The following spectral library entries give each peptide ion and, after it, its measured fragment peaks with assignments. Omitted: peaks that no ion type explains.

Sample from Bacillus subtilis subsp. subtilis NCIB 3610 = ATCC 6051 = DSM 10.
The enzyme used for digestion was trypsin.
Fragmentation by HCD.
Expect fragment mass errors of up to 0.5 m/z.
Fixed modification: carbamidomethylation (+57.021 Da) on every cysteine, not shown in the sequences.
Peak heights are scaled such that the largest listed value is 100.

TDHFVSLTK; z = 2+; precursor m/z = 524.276
• 416.45 100 y7^2
• 694.34 50 y6
• 354.10 46 b3
• 248.15 43 y2
• 515.39 28 prec-18^2
• 501.12 27 b4
• 547.24 25 y5
• 448.18 24 y4
• 473.87 22 y8^2
• 336.19 19 b3-18
• 600.17 19 b5
• 669.20 15 b6-18
• 687.26 14 b6
• 230.10 13 y2-18
• 782.24 11 b7-18
• 502.31 11 b4 isotope
• 695.35 10 y6 isotope
• 361.18 8 y3
• 464.84 8 y8-18^2
• 530.22 7 y5-17
• 217.15 7 b2
• 483.13 7 b4-18
• 355.11 7 b3 isotope
Posterior probability: 0.99

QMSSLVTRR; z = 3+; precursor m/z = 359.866
• 409.87 100 y7^2
• 354.03 67 prec-18^3
• 366.35 25 y6^2
• 475.41 17 y8^2
• 415.10 17 y3-17
• 322.91 14 y5^2
• 514.21 12 y4-17
• 400.92 11 y7-18^2
• 531.32 5 y4
• 432.23 5 y3
• 644.29 4 y5
• 242.10 4 b2-18
• 515.22 3 y4-17 isotope
Posterior probability: 0.99

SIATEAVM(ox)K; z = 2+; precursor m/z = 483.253
• 765.26 100 y7
• 201.10 91 b2
• 474.53 82 prec-18^2
• 294.15 39 y2
• 766.29 25 y7 isotope
• 694.24 25 y6
• 593.16 18 y5
• 464.15 18 y4
• 373.09 17 b4
• 575.20 17 y5-18
• 393.21 17 y3
• 272.13 15 b3
• 355.17 14 b4-18
Posterior probability: 0.99

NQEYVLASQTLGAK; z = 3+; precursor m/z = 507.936
• 704.35 100 y7 or y13^2
• 775.32 73 y8
• 489.19 66 y5
• 535.12 63 b4
• 372.14 62 b3
• 634.20 56 b5
• 617.26 53 y6
• 243.11 52 b2
• 275.22 47 y3
• 388.26 33 y4 or y8^2
• 776.36 24 y8 isotope
• 747.31 21 b6
• 566.73 20 y11-18^2
Posterior probability: 0.99

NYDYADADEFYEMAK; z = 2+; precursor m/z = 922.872
• 250.13 100 a2
• 278.08 60 b2
• 393.05 54 b3
• 261.08 37 b2-17
• 349.18 22 y3
• 1103.38 21 y9
• 641.17 21 y5
• 478.17 19 y4
• 1032.37 16 y8
• 376.14 14 b3-17
• 218.16 14 y2
• 788.27 13 y6
• 917.32 11 y7
• 375.16 9 b3-18
• 460.17 8 y4-18
• 642.13 6 y5 isotope
• 627.03 6 b5
• 1104.46 6 y9 isotope
• 394.08 6 b3 isotope
• 1033.38 5 y8 isotope
• 556.26 5 b4
Posterior probability: 0.99